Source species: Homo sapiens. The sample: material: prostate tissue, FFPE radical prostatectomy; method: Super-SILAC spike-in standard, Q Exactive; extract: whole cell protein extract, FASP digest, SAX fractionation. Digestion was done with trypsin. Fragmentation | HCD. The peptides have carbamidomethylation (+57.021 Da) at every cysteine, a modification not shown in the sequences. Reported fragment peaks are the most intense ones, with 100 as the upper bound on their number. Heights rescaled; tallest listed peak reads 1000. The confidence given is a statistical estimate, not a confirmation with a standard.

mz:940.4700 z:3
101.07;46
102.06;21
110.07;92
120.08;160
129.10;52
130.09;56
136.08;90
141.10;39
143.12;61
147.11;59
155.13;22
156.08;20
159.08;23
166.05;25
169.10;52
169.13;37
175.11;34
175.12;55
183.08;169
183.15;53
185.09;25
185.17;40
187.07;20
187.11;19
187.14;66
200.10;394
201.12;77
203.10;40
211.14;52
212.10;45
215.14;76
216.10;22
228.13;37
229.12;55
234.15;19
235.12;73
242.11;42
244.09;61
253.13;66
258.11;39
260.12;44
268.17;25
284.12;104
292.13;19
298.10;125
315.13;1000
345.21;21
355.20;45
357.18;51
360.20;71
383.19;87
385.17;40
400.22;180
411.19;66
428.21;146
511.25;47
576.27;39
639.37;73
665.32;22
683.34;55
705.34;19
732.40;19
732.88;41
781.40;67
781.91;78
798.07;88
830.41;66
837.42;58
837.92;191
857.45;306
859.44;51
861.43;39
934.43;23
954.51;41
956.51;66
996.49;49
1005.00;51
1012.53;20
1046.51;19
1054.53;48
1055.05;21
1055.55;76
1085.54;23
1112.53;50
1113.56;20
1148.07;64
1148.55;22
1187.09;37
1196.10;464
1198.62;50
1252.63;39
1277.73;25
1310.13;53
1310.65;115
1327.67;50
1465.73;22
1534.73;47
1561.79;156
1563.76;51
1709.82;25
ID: AQDLPADVQTAFPHELEVPALSEGQR via the M+1 peak
Confidence in the match: strong
Modified residues: none
Molecular formula: C123H192N34O42
Calculated monoisotopic mass: 2817.3933 Da
Bonds covered: 15 of 25
Protein's organism: Homo sapiens
Stretches of unproven order: A1-Q2, P5-D7, Q9-F12, P19-L21, S22-E23, G24-Q25
Marked peaks:
mz,ion
315.13,b3
1196.10,y22^2+
200.10,b2
857.45,y8
400.22,a4
183.08,b2-NH3
120.08,F immonium
1561.79,y14
428.21,b4
298.10,b3-NH3
1310.65,y12-NH3
284.12,int(PAD)
110.07,H immonium
383.19,int(PADV)
201.12,int(LS)
360.20,y3
781.40,y14^2+
411.19,b4-NH3
956.51,y9
244.09,int(QD)
229.12,int(DL)
175.12,y1
183.15,int(LP-CO)
1310.13,y24^2+
211.14,int(LP)
169.10,int(PA)
1005.00,y18^2+
357.18,int(QDL)
1327.67,y12
1198.62,y11
996.49,y18-NH3^2+
1054.53,y19^2+
511.25,int(PADVQ)
101.07,Q immonium
732.88,y13^2+
141.10,int(PA-CO)
1252.63,y23^2+
576.27,y5
228.13,int(VQ)
1187.09,y22-H2O^2+
268.17,int(VPA)
159.08,int(AD-CO)
1085.54,y10
216.10,int(QD-CO)
102.06,E immonium
1113.56,b21-NH3^2+
187.07,int(AD)